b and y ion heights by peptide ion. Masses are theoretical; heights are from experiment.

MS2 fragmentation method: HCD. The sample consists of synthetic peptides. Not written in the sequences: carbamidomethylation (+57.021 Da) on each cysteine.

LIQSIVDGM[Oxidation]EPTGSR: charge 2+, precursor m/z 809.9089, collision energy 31
175.119[0.07] <y1>, 227.175[0.26] <b2>, 262.151[0.03] <y2>, 319.172[0.10] <y3>,
355.234[0.23] <b3>, 420.220[0.03] <y4>, 442.266[0.26] <b4>, 517.273[0.47] <y5>,
532.737[0.02] <y10++>, 555.350[0.02] <b5>, 646.315[0.15] <y6>, 654.419[0.01] <b6>,
696.825[0.01] <y13++>, 793.351[0.05] <y7>, 850.372[0.53] <y8>, 965.399[0.64] <y9>,
1064.468[1.00] <y10>, 1102.545[0.01] <b10>, 1177.552[0.18] <y11>, 1264.584[0.37] <y12>,
1392.642[0.10] <y13>

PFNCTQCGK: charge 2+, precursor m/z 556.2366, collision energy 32
147.113[0.06] <y1>, 204.134[0.13] <y2>, 245.128[0.35] <b2>, 359.171[0.17] <b3>,
364.165[0.31] <y3>, 434.176[0.02] <y7++>, 492.223[0.11] <y4>, 507.710[0.07] <y8++>,
519.202[0.04] <b4>, 593.271[0.23] <y5>, 620.250[0.03] <b5>, 748.308[0.03] <b6>,
753.302[0.31] <y6>, 867.345[1.00] <y7>, 1014.413[0.67] <y8>

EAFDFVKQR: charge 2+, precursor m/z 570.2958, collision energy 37
175.119[0.31] <y1>, 201.087[0.33] <b2>, 265.674[0.02] <y4++>, 303.178[0.26] <y2>,
339.208[0.24] <y5++>, 348.155[0.03] <b3>, 396.722[0.19] <y6++>, 431.272[0.80] <y3>,
463.182[0.05] <b4>, 470.256[0.22] <y7++>, 505.775[0.09] <y8++>, 530.341[0.71] <y4>,
677.409[0.96] <y5>, 792.436[1.00] <y6>, 939.505[0.50] <y7>, 1010.542[0.06] <y8>

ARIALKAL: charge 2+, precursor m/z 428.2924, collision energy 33
132.102[0.37] <y1>, 203.139[0.41] <y2>, 228.146[0.06] <b2>, 327.227[0.02] <b6++>,
331.234[0.09] <y3>, 341.230[0.05] <b3>, 362.745[0.94] <b7++>, 412.267[0.32] <b4>,
525.351[1.00] <b5>, 653.446[0.94] <b6>, 724.483[0.11] <b7>

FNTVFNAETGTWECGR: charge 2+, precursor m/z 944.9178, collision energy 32
175.119[0.04] <y1>, 232.140[0.05] <y2>, 262.119[0.53] <b2>, 363.166[0.37] <b3>,
392.171[0.20] <y3>, 462.235[0.05] <b4>, 521.214[0.12] <y4>, 707.293[0.16] <y5>,
794.383[0.03] <b7>, 808.341[0.09] <y6>, 865.362[0.34] <y7>, 966.410[0.55] <y8>,
1095.452[0.51] <y9>, 1166.490[0.43] <y10>, 1280.532[0.61] <y11>, 1427.601[1.00] <y12>,
1526.669[0.14] <y13>, 1627.717[0.07] <y14>

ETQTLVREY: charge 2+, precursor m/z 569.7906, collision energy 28
182.081[0.20] <y1>, 231.098[0.08] <b2>, 311.124[0.03] <y2>, 340.192[0.01] <y5++>,
359.156[0.03] <b3>, 454.745[0.06] <y7++>, 460.204[0.05] <b4>, 467.225[0.78] <y3>,
505.269[0.03] <y8++>, 566.293[1.00] <y4>, 573.288[0.02] <b5>, 679.377[0.56] <y5>,
780.425[0.84] <y6>, 828.457[0.03] <b7>, 908.484[0.31] <y7>, 957.500[0.03] <b8>,
1009.531[0.02] <y8>